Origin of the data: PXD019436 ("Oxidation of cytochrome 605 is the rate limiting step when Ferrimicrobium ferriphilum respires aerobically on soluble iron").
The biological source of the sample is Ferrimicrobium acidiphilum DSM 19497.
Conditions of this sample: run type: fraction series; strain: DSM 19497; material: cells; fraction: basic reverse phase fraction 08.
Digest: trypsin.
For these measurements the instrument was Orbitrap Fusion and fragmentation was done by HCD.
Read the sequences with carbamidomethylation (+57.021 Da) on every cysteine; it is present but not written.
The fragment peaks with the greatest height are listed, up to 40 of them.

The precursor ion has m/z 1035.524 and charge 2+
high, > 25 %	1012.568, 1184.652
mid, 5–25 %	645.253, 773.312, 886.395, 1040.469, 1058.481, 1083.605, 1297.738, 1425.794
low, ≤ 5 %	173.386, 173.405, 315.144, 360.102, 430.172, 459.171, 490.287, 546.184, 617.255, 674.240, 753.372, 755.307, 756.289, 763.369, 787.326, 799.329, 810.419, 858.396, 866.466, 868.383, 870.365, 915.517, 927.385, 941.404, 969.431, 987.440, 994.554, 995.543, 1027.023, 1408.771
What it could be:
* VDEDWQITAPPNTLTELK 0.90
Modified residues: none
Molecular formula: C92H144N22O32
Calculated monoisotopic mass: 2069.0317 Da
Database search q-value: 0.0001
Observed mass: 2069.033 Da
Order taken from the database: V1-D4, P11-L14, T15-K18
Peak annotations: internal WQ = 315.14, internal DED = 360.10, internal DWQ = 430.17, b4 = 459.17, y4 = 490.29, internal DEDW = 546.18, a5 = 617.26, b5 = 645.25, b6-H2O = 755.31, b6-NH3 = 756.29, b6 = 773.31, a7 = 858.40, b7-H2O = 868.38, b7 = 886.40, y8 = 915.52, b8-H2O = 969.43, b8 = 987.44, y9-H2O = 994.55, y9-NH3 = 995.54, y9 = 1012.57, b9-H2O = 1040.47, b9 = 1058.48, y10 = 1083.61, y11 = 1184.65, y12 = 1297.74, y13-NH3 = 1408.77, y13 = 1425.79